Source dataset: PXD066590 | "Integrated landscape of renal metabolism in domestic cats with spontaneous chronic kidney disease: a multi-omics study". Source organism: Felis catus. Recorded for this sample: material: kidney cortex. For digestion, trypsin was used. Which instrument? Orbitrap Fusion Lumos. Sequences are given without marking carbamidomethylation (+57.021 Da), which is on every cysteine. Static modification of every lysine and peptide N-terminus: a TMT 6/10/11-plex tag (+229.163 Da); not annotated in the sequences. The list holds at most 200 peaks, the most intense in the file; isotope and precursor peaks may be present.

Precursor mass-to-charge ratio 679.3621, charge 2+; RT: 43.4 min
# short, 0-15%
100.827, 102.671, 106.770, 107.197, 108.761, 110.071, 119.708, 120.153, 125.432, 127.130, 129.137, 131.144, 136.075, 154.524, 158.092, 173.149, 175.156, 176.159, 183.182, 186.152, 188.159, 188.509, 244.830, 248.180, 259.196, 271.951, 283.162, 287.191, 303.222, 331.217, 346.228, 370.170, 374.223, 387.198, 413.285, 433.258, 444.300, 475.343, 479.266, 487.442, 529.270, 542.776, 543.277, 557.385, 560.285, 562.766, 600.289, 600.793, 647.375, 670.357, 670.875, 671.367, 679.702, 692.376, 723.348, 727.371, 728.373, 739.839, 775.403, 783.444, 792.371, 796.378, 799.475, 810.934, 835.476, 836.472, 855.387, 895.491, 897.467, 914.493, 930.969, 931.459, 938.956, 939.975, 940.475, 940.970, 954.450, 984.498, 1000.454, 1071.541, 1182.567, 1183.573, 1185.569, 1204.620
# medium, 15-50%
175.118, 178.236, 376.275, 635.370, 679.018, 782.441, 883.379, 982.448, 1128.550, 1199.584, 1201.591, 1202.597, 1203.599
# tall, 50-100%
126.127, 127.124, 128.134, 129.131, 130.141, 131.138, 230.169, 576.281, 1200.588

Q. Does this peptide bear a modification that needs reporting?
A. No reportable modification.

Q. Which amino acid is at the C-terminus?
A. It is lysine (K).

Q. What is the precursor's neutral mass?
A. 1356.710 Da, the result of (m/z minus 1.00728) times 2.

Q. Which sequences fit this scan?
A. GSSDFCVK
Probability correct: 99%

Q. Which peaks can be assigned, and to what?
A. 126.13 reporter; 127.12 reporter; 127.13 reporter; 128.13 reporter; 129.13 reporter; 129.14 reporter; 130.14 reporter; 131.14 reporter; 131.14 reporter; 230.17 intact tag; 259.20 a1; 287.19 b1; 346.23 a2; 374.22 b2; 376.28 y1; 433.26 a3; 475.34 y2; 576.28 b4; 635.37 y3; 670.36 parent-H2O++; 723.35 b5; 782.44 y4; 783.44 y4 isotope; 855.39 a6; 883.38 b6; 897.47 y5; 954.45 a7; 982.45 b7; 984.50 y6; 1071.54 y7

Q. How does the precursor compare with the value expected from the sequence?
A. The m/z calculates to 679.3629, so the error is -1.2 ppm.

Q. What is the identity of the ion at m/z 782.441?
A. At m/z 782.441 the ion is y4, which denotes the last 4 residues (FCVK), charge 1+.